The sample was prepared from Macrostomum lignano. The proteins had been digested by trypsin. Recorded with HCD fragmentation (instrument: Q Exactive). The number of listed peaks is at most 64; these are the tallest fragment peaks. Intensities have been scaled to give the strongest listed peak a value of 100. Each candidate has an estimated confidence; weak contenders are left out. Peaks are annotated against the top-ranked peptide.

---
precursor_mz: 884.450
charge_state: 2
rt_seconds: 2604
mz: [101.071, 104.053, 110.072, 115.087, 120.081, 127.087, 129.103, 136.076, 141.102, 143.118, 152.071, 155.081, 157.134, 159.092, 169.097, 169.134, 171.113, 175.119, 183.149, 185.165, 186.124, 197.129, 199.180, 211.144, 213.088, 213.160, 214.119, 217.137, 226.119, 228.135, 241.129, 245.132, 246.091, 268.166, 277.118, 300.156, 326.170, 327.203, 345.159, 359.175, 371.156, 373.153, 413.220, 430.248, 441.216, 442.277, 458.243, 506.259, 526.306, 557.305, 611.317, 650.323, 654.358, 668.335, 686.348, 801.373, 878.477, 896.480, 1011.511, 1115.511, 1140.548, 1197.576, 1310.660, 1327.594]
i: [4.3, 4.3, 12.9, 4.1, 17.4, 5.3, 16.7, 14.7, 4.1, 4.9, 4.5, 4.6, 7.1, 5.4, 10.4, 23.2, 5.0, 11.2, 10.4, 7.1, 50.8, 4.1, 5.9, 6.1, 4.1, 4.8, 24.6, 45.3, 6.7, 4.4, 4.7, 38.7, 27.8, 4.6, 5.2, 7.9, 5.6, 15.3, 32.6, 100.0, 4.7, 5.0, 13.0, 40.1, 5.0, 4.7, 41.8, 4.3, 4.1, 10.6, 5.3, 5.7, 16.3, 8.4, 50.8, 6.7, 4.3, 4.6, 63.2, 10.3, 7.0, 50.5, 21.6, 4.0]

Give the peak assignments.
557.305 [y5], 686.348 [y6], 801.373 [y7], 1011.511 [y9], 506.259 [y9²⁺], 1140.548 [y10], 1197.576 [y11], 1310.660 [y12], 245.132 [b2], 359.175 [b3], 458.243 [b4], 326.170 [y3-H2O], 668.335 [y6-H2O], 441.216 [b4-NH3], 611.317 [b6-NH3], 217.137 [a2], 430.248 [a4], 127.087 [int. GP-CO], 143.118 [int. IG-CO], 155.081 [int. GP], 171.113 [int. IG], 183.149 [int. PI-CO], 185.165 [int. VI-CO], 186.124 [int. NV-CO], 211.144 [int. PI], 213.160 [int. VI], 214.119 [int. NV], 246.091 [int. MN], 268.166 [int. GPI], 300.156 [int. IGE], 327.203 [int. NVI], 345.159 [int. MNV], 104.053 [imm(M)]

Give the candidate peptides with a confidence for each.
{"IMNVIGEPIDERGPID": "high"}

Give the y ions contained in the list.
y5, y6, y7, y9, y10, y11 and y12.

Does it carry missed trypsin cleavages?
1, C-terminal to R12.